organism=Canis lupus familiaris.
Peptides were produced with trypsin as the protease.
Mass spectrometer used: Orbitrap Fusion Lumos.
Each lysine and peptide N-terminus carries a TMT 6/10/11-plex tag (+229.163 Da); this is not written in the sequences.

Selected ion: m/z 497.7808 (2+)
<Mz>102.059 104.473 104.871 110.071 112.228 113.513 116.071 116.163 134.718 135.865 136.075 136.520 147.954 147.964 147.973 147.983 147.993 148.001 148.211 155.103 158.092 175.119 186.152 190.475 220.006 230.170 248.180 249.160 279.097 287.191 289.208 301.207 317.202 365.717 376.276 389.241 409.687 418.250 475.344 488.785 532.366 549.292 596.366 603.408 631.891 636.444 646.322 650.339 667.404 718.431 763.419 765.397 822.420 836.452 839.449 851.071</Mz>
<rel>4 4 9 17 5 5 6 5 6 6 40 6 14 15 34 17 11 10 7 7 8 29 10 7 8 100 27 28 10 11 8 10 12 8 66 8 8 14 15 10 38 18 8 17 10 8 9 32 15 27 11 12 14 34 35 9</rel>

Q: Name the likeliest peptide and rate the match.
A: STMTLGR
How sure: fairly high, 95%
Runners-up: none found

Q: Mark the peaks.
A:
158.092: y1-NH3
175.119: y1
230.170: cleaved tag
289.208: a1
317.202: b1
418.250: b2
549.292: b3
650.339: b4
763.419: b5